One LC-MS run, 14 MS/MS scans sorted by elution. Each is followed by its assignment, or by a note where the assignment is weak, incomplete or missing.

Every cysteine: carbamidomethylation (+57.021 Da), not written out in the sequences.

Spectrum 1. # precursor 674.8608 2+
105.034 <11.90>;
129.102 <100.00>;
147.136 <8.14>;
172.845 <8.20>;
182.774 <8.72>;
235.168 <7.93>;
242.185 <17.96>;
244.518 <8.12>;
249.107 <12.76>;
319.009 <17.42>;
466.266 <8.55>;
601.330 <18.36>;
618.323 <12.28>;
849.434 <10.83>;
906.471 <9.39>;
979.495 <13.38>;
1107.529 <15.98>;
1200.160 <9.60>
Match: KLQPM[Oxidation]ITSETGK
Conf.: about even, 60%
Ions assigned: y9 = 979.495; y10 = 1107.529; b2 = 242.185; y1-H2O = 129.102

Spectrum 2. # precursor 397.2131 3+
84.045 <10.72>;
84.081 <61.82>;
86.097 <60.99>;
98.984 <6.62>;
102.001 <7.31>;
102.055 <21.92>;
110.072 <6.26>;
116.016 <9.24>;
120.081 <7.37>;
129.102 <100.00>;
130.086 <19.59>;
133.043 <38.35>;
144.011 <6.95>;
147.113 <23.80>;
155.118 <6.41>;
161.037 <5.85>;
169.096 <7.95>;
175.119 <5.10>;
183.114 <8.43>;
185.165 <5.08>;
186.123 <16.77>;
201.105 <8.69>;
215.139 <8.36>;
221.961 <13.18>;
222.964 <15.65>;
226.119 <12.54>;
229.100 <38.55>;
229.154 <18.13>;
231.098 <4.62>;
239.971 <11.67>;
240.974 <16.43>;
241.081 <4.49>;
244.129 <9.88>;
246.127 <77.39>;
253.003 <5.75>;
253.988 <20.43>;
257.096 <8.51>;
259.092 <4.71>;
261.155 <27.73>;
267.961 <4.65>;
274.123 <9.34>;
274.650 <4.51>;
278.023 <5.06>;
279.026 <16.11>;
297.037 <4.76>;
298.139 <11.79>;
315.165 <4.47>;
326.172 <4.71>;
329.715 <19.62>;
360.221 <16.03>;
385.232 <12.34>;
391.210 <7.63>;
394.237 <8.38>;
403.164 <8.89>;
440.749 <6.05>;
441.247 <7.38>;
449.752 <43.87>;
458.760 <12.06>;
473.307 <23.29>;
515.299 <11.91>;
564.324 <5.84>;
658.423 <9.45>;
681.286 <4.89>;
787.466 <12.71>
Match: CLEEGKLVNK
Conf.: almost certain, 99%
Ions assigned: y1 = 147.113; y2 = 261.155; y3 = 360.221; y4 = 473.307; y6 = 658.423; y6^2 = 329.715; y7 = 787.466; y7^2 = 394.237; y8^2 = 458.760; y9^2 = 515.299; b2 = 274.123; b3 = 403.164; y1-H2O = 129.102; y1-NH3 = 130.086; y2-NH3 = 244.129; y7-H2O^2 = 385.232; y8-H2O^2 = 449.752; a1 = 133.043; a2 = 246.127; precursor-H2O^3 = 391.210; internal GK = 186.123; internal EE-CO = 231.098; internal EE-H2O = 241.081; internal EE = 259.092; internal EGK = 315.165; imm E-H2O = 84.045; imm K-NH3 = 84.081; imm L/I = 86.097; imm E = 102.055

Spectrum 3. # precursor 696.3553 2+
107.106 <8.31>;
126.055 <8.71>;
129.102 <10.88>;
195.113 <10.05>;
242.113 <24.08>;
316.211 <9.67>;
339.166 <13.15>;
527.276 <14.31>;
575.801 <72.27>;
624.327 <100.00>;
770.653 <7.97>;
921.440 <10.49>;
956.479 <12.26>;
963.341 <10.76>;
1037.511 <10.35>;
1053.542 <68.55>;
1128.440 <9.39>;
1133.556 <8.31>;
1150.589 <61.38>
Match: SGPPPGSQRGPGANI
Conf.: highly likely, 90%
Ions assigned: y11 = 1053.542; y11^2 = 527.276; y12 = 1150.589; y12^2 = 575.801; y13^2 = 624.327; b3 = 242.113; b4 = 339.166; internal PP = 195.113

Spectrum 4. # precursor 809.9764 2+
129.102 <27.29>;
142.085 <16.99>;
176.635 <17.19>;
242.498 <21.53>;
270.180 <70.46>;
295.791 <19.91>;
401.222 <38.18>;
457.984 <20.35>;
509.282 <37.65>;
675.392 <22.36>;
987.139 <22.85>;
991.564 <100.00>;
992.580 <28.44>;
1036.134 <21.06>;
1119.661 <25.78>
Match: GLVMVKPGSIKPHQK
Conf.: highly likely, 90%
Ions assigned: y4 = 509.282; y9 = 991.564; y10 = 1119.661; y12^2 = 675.392; b3 = 270.180; b4 = 401.222; y1-H2O = 129.102

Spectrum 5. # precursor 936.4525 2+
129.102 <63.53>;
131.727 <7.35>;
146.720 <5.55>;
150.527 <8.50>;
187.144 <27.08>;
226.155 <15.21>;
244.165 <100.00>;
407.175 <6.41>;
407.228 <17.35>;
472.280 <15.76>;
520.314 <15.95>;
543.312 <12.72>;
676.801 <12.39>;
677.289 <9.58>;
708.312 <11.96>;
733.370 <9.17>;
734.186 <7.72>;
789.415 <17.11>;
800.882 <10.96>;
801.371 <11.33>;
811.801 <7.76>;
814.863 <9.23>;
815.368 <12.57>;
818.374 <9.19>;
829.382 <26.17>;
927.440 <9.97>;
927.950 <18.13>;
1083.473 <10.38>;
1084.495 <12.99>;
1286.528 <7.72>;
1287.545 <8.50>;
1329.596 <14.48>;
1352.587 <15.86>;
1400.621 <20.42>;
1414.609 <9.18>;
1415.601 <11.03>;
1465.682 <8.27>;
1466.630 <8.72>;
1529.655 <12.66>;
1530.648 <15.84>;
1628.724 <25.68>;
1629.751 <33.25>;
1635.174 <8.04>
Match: TLKEACDQHGPDLYPK
Conf.: about even, 50%
Lower-ranked matches: TLKEACDQHGPDIYPK [about even, 50%]
Ions assigned, assuming the first: y2 = 244.165; y3 = 407.228; y4 = 520.314; y7 = 789.415; y11 = 1329.596; y12 = 1400.621; y13 = 1529.655; y14^2 = 829.382; b4 = 472.280; b5 = 543.312; b7 = 818.374; b9 = 1083.473; b12 = 1352.587; b12^2 = 676.801; b13 = 1465.682; b14 = 1628.724; b14^2 = 814.863; y1-H2O = 129.102; y2-H2O = 226.155; a2 = 187.144; precursor-H2O^2 = 927.440; precursor-NH3^2 = 927.950; b14^2 M+1 = 815.368; y13 M+1 = 1530.648

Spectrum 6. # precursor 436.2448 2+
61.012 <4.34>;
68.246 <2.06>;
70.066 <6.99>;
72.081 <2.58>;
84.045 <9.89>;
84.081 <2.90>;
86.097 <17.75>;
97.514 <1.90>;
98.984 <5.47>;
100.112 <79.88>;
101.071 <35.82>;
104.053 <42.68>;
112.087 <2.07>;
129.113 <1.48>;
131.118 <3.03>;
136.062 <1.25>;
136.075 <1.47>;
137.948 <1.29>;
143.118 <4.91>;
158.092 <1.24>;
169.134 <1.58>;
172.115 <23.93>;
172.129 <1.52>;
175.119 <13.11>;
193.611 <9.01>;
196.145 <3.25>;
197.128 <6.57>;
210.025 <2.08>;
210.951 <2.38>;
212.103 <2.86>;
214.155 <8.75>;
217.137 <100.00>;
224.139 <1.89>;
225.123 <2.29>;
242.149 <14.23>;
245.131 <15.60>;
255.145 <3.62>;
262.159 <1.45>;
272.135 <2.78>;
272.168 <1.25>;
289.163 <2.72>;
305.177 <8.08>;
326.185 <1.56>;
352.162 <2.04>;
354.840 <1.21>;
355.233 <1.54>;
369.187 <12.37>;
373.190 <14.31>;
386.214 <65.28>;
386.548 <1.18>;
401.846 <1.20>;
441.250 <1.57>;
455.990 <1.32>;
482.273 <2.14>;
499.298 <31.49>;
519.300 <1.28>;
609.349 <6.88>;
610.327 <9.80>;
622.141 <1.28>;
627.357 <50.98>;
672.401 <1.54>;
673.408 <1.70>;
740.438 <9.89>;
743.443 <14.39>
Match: MLQIPNR
Conf.: almost certain, 99%
Ions assigned: y1 = 175.119; y2 = 289.163; y3 = 386.214; y4 = 499.298; y5 = 627.357; y6 = 740.438; b2 = 245.131; b3 = 373.190; y1-NH3 = 158.092; y2-NH3 = 272.135; y3-NH3 = 369.187; y4-NH3 = 482.273; y5-NH3 = 610.327; a2 = 217.137; internal PN = 212.103; internal LQ-CO = 214.155; internal LQ = 242.149; internal LQI = 355.233; imm P = 70.066; imm Q-NH3 = 84.045; imm L/I = 86.097; imm Q = 101.071; imm M = 104.053; imm R-NH3 = 112.087; imm R = 129.113

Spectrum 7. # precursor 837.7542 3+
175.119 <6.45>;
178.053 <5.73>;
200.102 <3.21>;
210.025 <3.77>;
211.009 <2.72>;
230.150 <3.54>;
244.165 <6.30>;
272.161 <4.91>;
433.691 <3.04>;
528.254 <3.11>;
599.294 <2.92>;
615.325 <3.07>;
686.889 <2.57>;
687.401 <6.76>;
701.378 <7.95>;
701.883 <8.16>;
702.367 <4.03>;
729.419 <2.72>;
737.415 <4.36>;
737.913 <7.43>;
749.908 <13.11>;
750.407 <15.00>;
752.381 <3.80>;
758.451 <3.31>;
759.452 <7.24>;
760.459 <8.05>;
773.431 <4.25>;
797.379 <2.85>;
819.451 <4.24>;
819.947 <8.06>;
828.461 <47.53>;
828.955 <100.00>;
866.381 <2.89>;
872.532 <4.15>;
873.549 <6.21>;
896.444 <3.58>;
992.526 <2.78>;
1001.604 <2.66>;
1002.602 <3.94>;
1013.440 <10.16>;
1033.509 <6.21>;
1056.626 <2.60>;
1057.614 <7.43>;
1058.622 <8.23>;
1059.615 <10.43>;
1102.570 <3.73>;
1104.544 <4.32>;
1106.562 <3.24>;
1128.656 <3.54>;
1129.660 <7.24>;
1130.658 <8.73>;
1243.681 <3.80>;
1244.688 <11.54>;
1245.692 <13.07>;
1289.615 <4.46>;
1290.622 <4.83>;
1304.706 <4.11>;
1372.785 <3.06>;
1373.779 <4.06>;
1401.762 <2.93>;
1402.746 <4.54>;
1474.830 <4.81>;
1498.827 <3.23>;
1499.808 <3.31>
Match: GNQDKDAHFPPPSKQSLLFCPK
Conf.: highly likely, 90%
Ions assigned: y2 = 244.165; y8 = 992.526; y11 = 1304.706; y12 = 1401.762; y12^2 = 701.378; y13 = 1498.827; y13^2 = 749.908; y19^2 = 1106.562; b8 = 866.381; b8^2 = 433.691; b9 = 1013.440; y12^2 M+1 = 701.883; y13^2 M+1 = 750.407

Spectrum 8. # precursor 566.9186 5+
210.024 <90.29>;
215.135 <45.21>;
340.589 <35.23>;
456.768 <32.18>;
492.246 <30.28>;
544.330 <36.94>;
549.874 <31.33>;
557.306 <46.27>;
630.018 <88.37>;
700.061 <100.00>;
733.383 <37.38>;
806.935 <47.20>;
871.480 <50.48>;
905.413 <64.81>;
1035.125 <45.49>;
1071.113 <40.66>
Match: not identified

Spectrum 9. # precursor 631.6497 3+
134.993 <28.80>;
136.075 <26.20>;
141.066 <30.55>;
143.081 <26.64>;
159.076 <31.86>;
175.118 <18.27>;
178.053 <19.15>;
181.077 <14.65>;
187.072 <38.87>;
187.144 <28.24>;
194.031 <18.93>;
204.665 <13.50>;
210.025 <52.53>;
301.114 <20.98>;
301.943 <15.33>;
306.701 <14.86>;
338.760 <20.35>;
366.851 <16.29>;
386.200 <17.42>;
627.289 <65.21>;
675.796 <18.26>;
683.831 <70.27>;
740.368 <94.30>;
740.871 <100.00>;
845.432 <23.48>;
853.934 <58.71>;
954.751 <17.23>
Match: GEGGILINSQGERFMER
Conf.: highly likely, 90%
Ions assigned: y1 = 175.118; y10^2 = 627.289; y11^2 = 683.831; y12^2 = 740.368; y15^2 = 853.934; b2 = 187.072; b4 = 301.114; y15-NH3^2 = 845.432; a2 = 159.076; y12^2 M+1 = 740.871

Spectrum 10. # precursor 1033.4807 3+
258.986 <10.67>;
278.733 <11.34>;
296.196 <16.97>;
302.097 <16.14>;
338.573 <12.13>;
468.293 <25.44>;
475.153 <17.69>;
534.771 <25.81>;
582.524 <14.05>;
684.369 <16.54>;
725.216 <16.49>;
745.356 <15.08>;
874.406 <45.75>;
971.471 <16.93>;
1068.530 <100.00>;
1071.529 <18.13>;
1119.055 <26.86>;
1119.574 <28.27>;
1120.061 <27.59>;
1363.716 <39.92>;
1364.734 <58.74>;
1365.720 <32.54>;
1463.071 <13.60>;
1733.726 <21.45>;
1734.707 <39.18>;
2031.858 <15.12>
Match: no peptide assigned

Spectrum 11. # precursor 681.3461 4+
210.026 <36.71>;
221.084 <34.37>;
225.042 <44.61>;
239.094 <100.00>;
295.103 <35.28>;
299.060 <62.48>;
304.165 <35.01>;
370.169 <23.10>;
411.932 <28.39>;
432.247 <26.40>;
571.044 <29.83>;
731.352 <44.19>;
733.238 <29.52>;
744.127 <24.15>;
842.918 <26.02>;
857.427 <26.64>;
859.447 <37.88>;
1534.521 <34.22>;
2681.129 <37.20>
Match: unidentified

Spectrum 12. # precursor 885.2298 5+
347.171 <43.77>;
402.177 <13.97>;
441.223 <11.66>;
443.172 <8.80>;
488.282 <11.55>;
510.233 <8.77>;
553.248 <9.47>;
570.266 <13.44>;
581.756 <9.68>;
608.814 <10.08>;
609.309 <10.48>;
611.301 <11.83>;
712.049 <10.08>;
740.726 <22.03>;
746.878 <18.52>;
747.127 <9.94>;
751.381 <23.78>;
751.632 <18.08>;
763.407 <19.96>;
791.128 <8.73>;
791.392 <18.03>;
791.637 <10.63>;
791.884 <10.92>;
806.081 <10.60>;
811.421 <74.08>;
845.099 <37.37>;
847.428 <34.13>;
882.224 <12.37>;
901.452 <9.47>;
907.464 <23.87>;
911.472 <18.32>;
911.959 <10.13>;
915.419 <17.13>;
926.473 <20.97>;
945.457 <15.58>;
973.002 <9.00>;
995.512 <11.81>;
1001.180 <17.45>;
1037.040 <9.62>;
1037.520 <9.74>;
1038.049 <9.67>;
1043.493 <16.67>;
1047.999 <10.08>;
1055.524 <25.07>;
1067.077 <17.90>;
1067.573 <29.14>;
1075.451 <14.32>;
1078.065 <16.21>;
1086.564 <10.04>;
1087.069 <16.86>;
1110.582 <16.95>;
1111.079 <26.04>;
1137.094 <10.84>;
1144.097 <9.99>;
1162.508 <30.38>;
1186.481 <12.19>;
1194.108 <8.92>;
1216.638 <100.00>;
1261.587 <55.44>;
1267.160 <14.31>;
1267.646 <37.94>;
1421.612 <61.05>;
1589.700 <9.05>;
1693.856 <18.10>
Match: AFQYVETHGEVCPANWTPDSPTIKPSPAASKEYFQKVNQ
Conf.: highly likely, 90%
Ions assigned: y4 = 488.282; y6 = 763.407; y7 = 926.473; y8 = 1055.524; y15 = 1693.856; y15^2 = 847.428; y16^2 = 911.472; y19^2 = 1067.077; y20^2 = 1110.582; y20^3 = 740.726; y22^2 = 1216.638; y22^3 = 811.421; y23^2 = 1267.160; y23^3 = 845.099; y27^3 = 1001.180; b3 = 347.171; b4 = 510.233; b5 = 609.309; b10 = 1162.508; b10^2 = 581.756; b11 = 1261.587; b12 = 1421.612; b14 = 1589.700; y8-H2O = 1037.520; y13-NH3^2 = 746.878; internal NWT = 402.177; internal CPAN = 443.172; internal PANWT = 570.266; internal PDSPTI = 611.301; y19^2 M+1 = 1067.573; y20^2 M+1 = 1111.079

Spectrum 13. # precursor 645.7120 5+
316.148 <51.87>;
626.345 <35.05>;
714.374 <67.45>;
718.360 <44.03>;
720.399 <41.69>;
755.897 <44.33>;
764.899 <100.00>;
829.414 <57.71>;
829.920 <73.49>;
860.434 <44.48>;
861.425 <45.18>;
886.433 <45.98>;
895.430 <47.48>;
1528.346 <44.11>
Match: VTDMFTDQEKQLMETTTEFTKKDTQTK
Conf.: about even, 60%
Ions assigned: y6 = 720.399; y12^2 = 714.374; y13^2 = 764.899; y14^2 = 829.414; b3 = 316.148; y13-H2O^2 = 755.897; y15-NH3^2 = 886.433; y14^2 M+1 = 829.920

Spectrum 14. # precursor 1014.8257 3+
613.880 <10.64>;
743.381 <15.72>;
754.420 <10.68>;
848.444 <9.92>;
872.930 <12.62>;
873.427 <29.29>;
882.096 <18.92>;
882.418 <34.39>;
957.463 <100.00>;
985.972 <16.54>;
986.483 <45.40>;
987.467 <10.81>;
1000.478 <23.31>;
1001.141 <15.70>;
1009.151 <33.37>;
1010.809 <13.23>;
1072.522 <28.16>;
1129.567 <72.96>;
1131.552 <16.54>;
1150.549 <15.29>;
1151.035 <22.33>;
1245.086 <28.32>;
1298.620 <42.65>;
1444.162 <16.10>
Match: VLADRFGSPADSWWRPEPTMPPTSWR
Conf.: about even, 60%
Ions assigned: y6 = 743.381; y9 = 1072.522; y11 = 1298.620; y15^2 = 957.463; b11 = 1129.567; b15^2 = 872.930; b17^2 = 985.972; b20^2 = 1150.549; precursor-NH3^3 = 1009.151

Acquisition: The study's record names Homo sapiens and Mus musculus. Protease for the digest: trypsin. Note that the instrument was Q Exactive.